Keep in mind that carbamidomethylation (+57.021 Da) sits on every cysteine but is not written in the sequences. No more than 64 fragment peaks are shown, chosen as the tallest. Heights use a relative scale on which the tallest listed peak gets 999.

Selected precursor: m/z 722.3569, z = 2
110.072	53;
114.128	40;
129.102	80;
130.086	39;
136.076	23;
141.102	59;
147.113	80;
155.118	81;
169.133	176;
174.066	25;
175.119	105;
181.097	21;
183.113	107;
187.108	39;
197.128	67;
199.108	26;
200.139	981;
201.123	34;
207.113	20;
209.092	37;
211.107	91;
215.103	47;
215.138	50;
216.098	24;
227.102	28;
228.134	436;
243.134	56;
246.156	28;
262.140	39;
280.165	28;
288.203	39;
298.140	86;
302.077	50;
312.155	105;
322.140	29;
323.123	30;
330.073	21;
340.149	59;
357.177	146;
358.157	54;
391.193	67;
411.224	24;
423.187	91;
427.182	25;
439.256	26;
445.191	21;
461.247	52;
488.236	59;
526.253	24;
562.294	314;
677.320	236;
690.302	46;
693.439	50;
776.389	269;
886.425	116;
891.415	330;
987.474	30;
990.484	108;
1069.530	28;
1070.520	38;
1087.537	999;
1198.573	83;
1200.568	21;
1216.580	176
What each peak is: 175.119 = y1 +R | 246.156 = y2 +A | 461.247 = y4 +SQ | 562.294 = y5 +T | 677.320 = y6 +D | 776.389 = y7 +V | 891.415 = y8 +D | 990.484 = y9 +V | 1087.537 = y10 +P | 1216.580 = y11 +E | 228.134 = b2 +NI | 357.177 = b3 +E | 1069.530 = y10-H2O | 211.107 = b2-NH3 | 340.149 = b3-NH3 | 200.139 = a2 | 169.133 = int(PV-CO) | 187.108 = int(VD-CO) | 197.128 = int(PV) | 199.108 = int(EP-CO) | 209.092 = int(EP-H2O) | 215.103 = int(VD) | 215.138 = int(IE-CO) | 216.098 = int(SQ) | 227.102 = int(EP) | 243.134 = int(IE) | 312.155 = int(PVD) | 411.224 = int(PVDV) | 439.256 = int(IEPV) | 526.253 = int(PVDVD)
Suggested sequence: NIEPVDVDTSQAR
Probability: 99%
Modified residues: none; Elemental formula: C59H98N18O24; Calculated monoisotopic mass: 1442.7001 Da; Mass error: -0.6 ppm; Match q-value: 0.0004; Precursor neutral mass: 1442.699 Da

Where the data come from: The study covers Spodoptera frugiperda and Trichoplusia ni. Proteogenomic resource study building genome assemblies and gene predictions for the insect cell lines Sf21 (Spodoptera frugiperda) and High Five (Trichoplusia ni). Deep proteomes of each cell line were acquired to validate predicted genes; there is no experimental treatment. The sample: strain: Sf21; material: cells; extract: tryptic peptides, high pH reversed-phase prefractionated; method: MaxQuant Andromeda peak list, HCD FTMS. Peptides were produced with trypsin as the protease. Peaks come from MaxQuant's processed lists, in which most multiply charged fragments are given as 1+.